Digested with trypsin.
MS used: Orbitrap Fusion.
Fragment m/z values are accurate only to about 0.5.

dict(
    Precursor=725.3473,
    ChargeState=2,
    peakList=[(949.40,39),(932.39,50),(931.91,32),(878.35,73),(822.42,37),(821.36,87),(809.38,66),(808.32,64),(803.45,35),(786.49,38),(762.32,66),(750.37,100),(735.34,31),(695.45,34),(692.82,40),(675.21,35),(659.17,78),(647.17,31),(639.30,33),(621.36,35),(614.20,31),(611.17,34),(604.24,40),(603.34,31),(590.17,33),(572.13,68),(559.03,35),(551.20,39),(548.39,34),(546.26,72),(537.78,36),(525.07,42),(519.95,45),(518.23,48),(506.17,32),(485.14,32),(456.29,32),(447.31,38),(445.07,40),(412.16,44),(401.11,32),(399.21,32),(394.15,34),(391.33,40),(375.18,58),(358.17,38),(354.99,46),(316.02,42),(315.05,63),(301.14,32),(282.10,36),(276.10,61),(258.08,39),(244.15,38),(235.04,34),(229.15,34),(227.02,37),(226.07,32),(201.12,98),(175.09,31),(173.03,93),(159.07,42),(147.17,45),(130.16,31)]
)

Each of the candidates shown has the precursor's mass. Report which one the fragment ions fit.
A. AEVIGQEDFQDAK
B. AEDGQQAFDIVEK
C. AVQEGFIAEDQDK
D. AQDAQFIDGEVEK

B
Count of matched b and y ions: 2 for A, 9 for B, 2 for C and 4 for D.

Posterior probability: 99%
Assignments: 147.17 y1 | 173.03 a2 | 201.12 b2 | 276.10 y2 | 375.18 y3 | 603.34 y5 | 750.37 y6 | 821.36 y7 | 822.42 y7 M+1 | 949.40 y8